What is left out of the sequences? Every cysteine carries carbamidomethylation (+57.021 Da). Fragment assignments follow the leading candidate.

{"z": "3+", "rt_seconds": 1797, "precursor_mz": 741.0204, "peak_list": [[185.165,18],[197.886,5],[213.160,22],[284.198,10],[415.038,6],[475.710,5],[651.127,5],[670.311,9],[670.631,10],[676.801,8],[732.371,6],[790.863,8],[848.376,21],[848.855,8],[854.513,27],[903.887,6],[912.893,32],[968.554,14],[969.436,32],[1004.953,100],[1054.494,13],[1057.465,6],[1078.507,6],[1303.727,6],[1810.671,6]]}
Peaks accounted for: 1057.465 y8; 676.801 y11^2 +ASH; 790.863 y13^2 +EV; 848.376 y14^2 +D; 912.893 y15^2 +E; 969.436 y16^2 +L; 1004.953 y17^2 +A; 1054.494 y18^2 +V; 213.160 b2 +IV; 284.198 b3 +A; 903.887 y15-H2O^2; 185.165 a2
Peptide matches:
- IVALEDEVASHHWDNVACR | 0.90
Modified residues: only the fixed ones | Molecular formula: C95H145N29O31S | Matched intensity: 71% | Bonds covered: 8 of 18 | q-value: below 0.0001 | Source protein: Neutral endopeptidase (pepO, A0A0D8FS07) | Organism: Ferrimicrobium acidiphilum | Measured neutral mass: 2220.039 Da

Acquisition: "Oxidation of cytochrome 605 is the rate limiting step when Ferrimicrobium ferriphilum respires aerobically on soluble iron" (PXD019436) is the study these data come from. Sampled organism(s): Ferrimicrobium acidiphilum DSM 19497. Conditions of this sample: strain: DSM 19497; material: cells. Digestion enzyme: trypsin. The fragmentation method was HCD, and the measurements were made on Orbitrap Fusion.